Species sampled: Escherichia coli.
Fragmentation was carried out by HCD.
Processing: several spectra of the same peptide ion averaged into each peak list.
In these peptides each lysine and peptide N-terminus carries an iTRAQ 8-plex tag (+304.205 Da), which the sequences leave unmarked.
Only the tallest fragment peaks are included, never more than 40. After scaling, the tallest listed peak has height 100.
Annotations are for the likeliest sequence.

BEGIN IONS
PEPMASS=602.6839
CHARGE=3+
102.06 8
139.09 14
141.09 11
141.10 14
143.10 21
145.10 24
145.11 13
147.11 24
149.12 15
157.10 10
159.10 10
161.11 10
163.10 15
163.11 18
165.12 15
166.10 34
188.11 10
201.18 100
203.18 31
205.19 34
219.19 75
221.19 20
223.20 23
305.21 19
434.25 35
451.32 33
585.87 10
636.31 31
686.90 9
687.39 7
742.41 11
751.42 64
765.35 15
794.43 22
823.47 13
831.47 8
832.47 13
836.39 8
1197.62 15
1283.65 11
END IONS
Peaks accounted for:
  434.25 b1
  451.32 y1
  636.31 b3
  305.21 cleaved tag
  765.35 b4
  585.87 y5++
  686.90 y7++
  836.39 b5
  102.06 imm(E)
Leading candidate: ESDEASKK
ID confidence: near certain, 99%
Next best: -
PTMs: only the fixed ones
Chemical formula: C56[13C]21H132N19[15N]3O26
Matched intensity: 19%
Cleavages seen: 5 of 7
Protein: Chaperone protein ClpB (clpB, P63284)
Position in protein: 432-439
Species: Escherichia coli
Order not shown by the fragments: S2-D3, S6-K7